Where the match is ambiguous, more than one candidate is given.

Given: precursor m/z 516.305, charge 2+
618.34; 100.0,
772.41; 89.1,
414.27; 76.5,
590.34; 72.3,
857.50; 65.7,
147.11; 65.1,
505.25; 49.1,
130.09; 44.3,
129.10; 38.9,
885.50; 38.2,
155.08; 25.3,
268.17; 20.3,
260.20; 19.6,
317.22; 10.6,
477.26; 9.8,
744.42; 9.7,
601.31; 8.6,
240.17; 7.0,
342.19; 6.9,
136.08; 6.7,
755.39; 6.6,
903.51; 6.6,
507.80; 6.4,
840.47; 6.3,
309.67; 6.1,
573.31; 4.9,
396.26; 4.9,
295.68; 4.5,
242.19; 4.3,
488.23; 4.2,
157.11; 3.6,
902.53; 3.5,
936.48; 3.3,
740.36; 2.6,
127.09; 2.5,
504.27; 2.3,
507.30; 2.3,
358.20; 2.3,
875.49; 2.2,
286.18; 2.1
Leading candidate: RGQYIPGLK, 99%
PTMs: none | Chemical formula: C47H78N14O12 | Intensity explained: 94% | Backbone bonds with an ion: 6 of 8 | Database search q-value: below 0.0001 | Organism: Saccharomyces cerevisiae | Order not fixed by the main ion series: R1-Q3
Fragment annotation:
* 127.09 = internal PG-CO
* 129.10 = y1-H2O
* 130.09 = y1-NH3
* 136.08 = imm. Y
* 147.11 = y1
* 155.08 = internal PG
* 242.19 = y2-H2O
* 260.20 = y2
* 268.17 = internal IPG
* 309.67 = b5++
* 317.22 = y3
* 342.19 = b3
* 358.20 = b6++
* 396.26 = y4-H2O
* 414.27 = y4
* 477.26 = a4
* 488.23 = b4-NH3
* 505.25 = b4
* 507.30 = parent-H2O++
* 507.80 = parent-NH3++
* 590.34 = a5
* 601.31 = b5-NH3
* 618.34 = b5
* 744.42 = a7
* 755.39 = b7-NH3
* 772.41 = b7
* 857.50 = a8
* 885.50 = b8

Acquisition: Sample from Saccharomyces cerevisiae. The sample: material: mitochondria; genotype: wild type; method: Orbitrap Exploris 480, DDA positive mode. Peptides were generated by digestion with trypsin. Fragmentation: HCD.